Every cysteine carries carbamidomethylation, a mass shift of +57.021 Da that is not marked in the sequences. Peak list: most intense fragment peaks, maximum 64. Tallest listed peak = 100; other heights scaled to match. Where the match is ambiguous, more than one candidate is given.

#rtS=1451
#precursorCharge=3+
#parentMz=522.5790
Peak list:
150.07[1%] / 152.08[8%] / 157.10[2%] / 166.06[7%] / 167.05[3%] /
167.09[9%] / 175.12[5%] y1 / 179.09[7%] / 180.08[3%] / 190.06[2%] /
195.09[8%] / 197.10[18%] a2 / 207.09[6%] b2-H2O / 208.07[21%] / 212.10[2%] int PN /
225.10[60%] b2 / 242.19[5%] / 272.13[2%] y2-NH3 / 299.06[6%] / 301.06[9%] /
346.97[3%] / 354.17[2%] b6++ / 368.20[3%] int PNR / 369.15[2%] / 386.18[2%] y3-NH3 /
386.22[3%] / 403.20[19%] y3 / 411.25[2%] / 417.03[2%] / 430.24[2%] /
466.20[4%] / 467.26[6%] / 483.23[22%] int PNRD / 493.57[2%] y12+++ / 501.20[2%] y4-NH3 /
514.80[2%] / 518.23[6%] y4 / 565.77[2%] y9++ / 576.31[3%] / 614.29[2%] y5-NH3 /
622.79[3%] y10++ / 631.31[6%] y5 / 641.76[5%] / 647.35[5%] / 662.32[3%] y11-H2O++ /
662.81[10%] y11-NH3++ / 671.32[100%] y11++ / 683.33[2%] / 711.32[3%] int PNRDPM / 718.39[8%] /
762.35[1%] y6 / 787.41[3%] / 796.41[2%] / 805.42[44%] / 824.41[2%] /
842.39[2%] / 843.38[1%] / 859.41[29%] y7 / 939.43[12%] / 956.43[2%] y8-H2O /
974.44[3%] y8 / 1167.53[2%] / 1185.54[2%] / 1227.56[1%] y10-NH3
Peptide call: SHPNRDPMIDNNR
ID confidence: 0.99
Other candidates: none
Modifications: none
Formula: C62H100N24O22S
Matched intensity: 60%
Bonds covered: 11 of 12
From protein: Protein arginine N-methyltransferase 5 (PRMT5, O14744)
Precursor neutral mass: 1564.715 Da

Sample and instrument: Derived from Homo sapiens. Recorded for this sample: material: cells; genotype: wild type EGFR; extract: EGFR immunoprecipitate; method: AP-MS, Q Exactive. These are HCD spectra.